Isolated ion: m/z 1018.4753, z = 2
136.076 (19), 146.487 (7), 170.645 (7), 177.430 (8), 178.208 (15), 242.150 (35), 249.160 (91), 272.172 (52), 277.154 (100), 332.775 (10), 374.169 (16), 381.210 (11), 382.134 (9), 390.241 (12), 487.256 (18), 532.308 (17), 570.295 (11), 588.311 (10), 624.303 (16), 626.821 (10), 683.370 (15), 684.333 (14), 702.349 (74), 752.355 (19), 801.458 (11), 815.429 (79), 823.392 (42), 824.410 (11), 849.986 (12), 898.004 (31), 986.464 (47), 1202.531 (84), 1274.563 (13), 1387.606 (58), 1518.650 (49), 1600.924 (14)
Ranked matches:
1. LYLQMNASEYAQQDSFK	99%
Modified residues: none
Intensity explained: 56%
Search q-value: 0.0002
Protein: UBX domain-containing protein 1 (LOC113497282, A0A7E5VWT0)
Location: 270-286
Taxon: Trichoplusia ni
Order not shown by the fragments: L1-Y2, N6-A7, S8-E9, Q13-D14, S15-K17
Ions assigned:
136.076 19 Imm-Y
146.487 7 none
170.645 7 none
177.430 8 none
178.208 15 none
242.150 35 internal LQ
249.160 91 a2
272.172 52 none
277.154 100 b2
332.775 10 none
374.169 16 none
381.210 11 y3
382.134 9 none
390.241 12 b3
487.256 18 none
532.308 17 none
570.295 11 none
588.311 10 none
624.303 16 y5
626.821 10 none
683.370 15 none
684.333 14 none
702.349 74 none
752.355 19 y6
801.458 11 none
815.429 79 none
823.392 42 y7
824.410 11 none
849.986 12 none
898.004 31 none
986.464 47 y8
1202.531 84 y10
1274.563 13 none
1387.606 58 y12
1518.650 49 y13
1600.924 14 none

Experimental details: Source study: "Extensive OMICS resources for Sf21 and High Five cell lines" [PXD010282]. The study's record names Spodoptera frugiperda and Trichoplusia ni. Sample details: strain: High Five; material: cells; extract: tryptic peptides, high pH reversed-phase prefractionated; method: MaxQuant Andromeda peak list, HCD FTMS. The protease used was trypsin. Fragments with a clear isotope pattern were recalculated as singly charged ions.